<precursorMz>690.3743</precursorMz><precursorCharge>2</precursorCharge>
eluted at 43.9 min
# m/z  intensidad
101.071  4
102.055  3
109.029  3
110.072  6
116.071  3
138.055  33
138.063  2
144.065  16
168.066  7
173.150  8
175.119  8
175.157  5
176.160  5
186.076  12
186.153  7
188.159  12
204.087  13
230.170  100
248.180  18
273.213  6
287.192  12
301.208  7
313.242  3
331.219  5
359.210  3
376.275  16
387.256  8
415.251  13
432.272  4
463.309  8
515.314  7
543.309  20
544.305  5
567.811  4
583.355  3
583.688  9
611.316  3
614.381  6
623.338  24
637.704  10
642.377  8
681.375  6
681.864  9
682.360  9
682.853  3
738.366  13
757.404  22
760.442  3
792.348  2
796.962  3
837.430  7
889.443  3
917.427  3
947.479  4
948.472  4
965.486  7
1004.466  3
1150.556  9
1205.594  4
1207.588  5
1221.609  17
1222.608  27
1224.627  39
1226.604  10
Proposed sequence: [TMT6plex]-GQQVDC[Carbamidomethyl]SK[TMT6plex]
Confidence in the match: high
Modifications: a TMT 6/10/11-plex tag on the N-terminus, carbamidomethylation on C6 and a TMT 6/10/11-plex tag on K8
Formula: C51[13C]8H100N14[15N]2O19S
Calculated mass: 1378.7280 Da
Precursor mass error: +4.3 ppm
Explained intensity: 47%
Source protein: Serine peptidase inhibitor Kazal type 9 (SPINK9, A0A3Q2GVS1)
Protein's organism: Equus caballus
Precursor neutral mass: 1378.734 Da
Annotation: 376.28: y1; 463.31: y2; 623.34: y3; 738.37: y4; 837.43: y5; 965.49: y6; 287.19: b1; 415.25: b2; 543.31: b3; 642.38: b4; 757.40: b5; 917.43: b6; 1004.47: b7; 947.48: y6-H2O; 948.47: y6-NH3; 387.26: a2; 515.31: a3; 614.38: a4; 889.44: a6; 681.86: p-NH3++; 101.07: immonium Q; 230.17: cleaved tag; 682.36: p-NH3++ 13C

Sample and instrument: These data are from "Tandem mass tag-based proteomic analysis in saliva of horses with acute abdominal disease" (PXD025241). The sample derives from Equus caballus. Sample details: material: saliva; mixed conditions: acute abdominal disease and healthy horses with pooled internal standard. Proteolytic enzyme: trypsin. Instrument: Q Exactive Plus.